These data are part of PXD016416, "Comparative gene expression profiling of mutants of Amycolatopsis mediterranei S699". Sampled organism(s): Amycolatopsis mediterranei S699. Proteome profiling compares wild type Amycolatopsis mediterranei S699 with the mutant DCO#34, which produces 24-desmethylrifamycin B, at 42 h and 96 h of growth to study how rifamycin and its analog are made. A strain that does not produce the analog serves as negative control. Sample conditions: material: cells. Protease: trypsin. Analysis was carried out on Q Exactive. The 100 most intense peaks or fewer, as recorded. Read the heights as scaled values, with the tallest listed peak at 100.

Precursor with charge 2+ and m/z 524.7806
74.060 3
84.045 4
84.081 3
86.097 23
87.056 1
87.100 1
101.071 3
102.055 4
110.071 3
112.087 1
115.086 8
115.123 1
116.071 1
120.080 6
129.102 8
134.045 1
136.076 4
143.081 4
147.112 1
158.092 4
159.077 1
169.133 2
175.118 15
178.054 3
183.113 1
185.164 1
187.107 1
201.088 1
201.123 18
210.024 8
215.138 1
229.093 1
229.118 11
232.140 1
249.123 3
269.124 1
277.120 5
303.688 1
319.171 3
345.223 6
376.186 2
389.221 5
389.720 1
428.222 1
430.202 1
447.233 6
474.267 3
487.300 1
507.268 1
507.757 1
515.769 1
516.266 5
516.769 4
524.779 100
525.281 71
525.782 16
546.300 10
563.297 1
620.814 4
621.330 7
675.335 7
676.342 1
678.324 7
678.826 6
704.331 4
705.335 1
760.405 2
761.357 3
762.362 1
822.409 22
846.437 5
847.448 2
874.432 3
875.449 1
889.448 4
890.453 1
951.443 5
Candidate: AAERFEGLR - 99%
Formula: C45H73N15O14
Calculated monoisotopic mass: 1047.5461 Da
Precursor mass error: +0.5 ppm
Matched intensity: 64%
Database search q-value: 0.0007
From protein: 27-O-demethylrifamycin SV methyltransferase (RAM_03320, G0FUS0)
Residues: 225-233
Protein's organism: Amycolatopsis mediterranei
Fragment ions:
- 84.05: E-H2O immonium
- 86.10: L/I immonium
- 87.10: L/I immonium M+1
- 102.06: E immonium
- 112.09: R-NH3 immonium
- 115.09: a2+
- 120.08: F immonium
- 143.08: b2+
- 158.09: y1-NH3+
- 175.12: y1+
- 345.22: y3+
- 389.22: y6++
- 389.72: y6++ M+1
- 428.22: b4+
- 474.27: y4+
- 515.77: p-H2O++
- 516.27: p-NH3++
- 516.77: p-NH3++ M+1
- 524.78: p++
- 525.28: p++ M+1
- 525.78: p++ M+2
- 621.33: y5+
- 676.34: a6+
- 704.33: b6+
- 705.34: b6+ M+1
- 760.41: y6-NH3+
- 761.36: b7+
- 762.36: b7+ M+1
- 874.43: b8+
- 889.45: y7-NH3+
- 890.45: y7-NH3+ M+1
Further peaks fit a co-eluting peptide: VEFEVQSGR (2+, m/z 525.76): b2+ 229.12, y2+ 232.14, y3+ 319.17, b3+ 376.19, y4+ 447.23, y5+ 546.30, y6+ 675.34, y7+ 822.41